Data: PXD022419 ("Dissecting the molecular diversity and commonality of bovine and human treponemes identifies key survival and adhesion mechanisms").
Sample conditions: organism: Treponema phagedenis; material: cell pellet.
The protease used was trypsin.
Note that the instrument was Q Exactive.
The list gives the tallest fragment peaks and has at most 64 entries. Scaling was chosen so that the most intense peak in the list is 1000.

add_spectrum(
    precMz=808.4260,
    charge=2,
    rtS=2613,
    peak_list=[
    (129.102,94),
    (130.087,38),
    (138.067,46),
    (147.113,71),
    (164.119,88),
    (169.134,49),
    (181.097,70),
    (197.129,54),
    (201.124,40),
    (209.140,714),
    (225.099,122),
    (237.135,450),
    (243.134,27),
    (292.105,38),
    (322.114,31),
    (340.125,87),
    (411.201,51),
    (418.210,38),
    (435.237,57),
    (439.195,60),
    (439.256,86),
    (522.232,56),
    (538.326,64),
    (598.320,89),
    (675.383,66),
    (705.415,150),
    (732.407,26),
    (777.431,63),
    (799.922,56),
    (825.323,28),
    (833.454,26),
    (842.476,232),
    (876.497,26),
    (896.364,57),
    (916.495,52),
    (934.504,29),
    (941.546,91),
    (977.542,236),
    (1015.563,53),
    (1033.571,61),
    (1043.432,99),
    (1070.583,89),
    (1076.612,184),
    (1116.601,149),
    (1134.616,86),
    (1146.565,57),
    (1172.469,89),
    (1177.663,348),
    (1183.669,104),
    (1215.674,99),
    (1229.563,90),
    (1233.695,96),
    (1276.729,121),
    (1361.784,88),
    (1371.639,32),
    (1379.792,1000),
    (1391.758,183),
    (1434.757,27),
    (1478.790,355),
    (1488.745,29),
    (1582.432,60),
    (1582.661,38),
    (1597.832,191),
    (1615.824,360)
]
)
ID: HSDVTVTVQLTPYR
Certainty: 99%
Other candidates: none
Modifications: none; Molecular formula: C71H114N20O23; Precursor mass error: +0.5 ppm; Matched intensity: 27%; Cleavages seen: 9 of 13; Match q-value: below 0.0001; Measured neutral mass: 1614.837 Da; Residues whose order the peaks leave open: Q9-T11, P12-R14
Annotated peaks: 225.099 [b(2)] | 322.114 [b(3)-H2O] | 340.125 [b(3)] | 411.201 [a(4)] | 418.210 [y(3)-NH3] | 435.237 [y(3)] | 439.195 [b(4)] | 522.232 [b(5)-H2O] | 777.431 [y(6)] | 799.922 [precursor-NH3²⁺] | 876.497 [y(7)] | 977.542 [y(8)] | 1076.612 [y(9)] | 1177.663 [y(10)] | 1276.729 [y(11)] | 1391.758 [y(12)] | 1478.790 [y(13)]
Probable co-eluting peptide: LGSSVEFADSC(+57.02)MGQK (2+), giving 147.113 [y(1)] | 825.323 [y(7)] | 896.364 [y(8)] | 1043.432 [y(9)] | 1172.469 [y(10)]